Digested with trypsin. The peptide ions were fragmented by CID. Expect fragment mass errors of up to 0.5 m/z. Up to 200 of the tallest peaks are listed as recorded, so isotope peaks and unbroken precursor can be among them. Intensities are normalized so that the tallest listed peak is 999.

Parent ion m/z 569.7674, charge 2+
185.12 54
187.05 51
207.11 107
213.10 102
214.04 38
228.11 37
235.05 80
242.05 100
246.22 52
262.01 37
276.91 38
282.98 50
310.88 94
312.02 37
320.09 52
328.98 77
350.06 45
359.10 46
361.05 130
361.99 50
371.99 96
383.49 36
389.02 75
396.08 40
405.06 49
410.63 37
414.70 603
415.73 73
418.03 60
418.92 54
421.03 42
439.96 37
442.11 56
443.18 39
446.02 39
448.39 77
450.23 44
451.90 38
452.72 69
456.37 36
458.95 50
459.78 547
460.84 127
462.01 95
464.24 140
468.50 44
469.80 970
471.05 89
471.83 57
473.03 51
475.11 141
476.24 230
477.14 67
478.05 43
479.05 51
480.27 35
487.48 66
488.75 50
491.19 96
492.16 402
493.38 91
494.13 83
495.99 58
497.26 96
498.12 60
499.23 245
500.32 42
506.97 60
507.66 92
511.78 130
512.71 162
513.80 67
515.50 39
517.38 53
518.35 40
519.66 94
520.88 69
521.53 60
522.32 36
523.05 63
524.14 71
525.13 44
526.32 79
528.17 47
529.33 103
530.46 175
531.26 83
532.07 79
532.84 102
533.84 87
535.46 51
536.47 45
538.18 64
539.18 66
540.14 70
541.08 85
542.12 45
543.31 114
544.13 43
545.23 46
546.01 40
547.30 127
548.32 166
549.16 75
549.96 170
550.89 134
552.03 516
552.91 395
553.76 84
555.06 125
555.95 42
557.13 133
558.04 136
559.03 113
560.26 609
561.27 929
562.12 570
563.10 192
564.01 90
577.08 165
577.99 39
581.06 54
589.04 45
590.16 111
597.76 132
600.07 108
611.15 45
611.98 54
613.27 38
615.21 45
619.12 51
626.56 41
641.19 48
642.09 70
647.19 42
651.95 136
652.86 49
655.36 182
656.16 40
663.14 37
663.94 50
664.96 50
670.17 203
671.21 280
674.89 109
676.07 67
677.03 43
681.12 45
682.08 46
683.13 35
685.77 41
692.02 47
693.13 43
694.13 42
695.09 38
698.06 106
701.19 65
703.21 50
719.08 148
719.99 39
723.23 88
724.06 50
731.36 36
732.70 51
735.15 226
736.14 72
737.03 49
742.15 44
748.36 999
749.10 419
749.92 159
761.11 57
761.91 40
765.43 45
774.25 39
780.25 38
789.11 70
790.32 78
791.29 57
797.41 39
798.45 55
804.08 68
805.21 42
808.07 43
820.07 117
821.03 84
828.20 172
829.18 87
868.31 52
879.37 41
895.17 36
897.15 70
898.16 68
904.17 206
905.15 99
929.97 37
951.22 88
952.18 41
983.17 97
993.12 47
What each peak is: 562.12 = y4 | 904.17 = y7 | 563.10 = y4 M+1 | 577.08 = b5 | 475.11 = y3 | 361.05 = y2 | 207.11 = a2 | 905.15 = y7 M+1 | 235.05 = b2 | 350.06 = b3 | 577.99 = b5 M+1
Suggested sequence: SFDNLSNWR [near certain, 99%]
PTMs: none; Formula: C50H71N15O16; Mass error: -0.1 ppm; Matched intensity: 8%; Bonds covered: 5 of 8; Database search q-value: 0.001; Order not shown by the fragments: S1-F2, N4-L5, W8-R9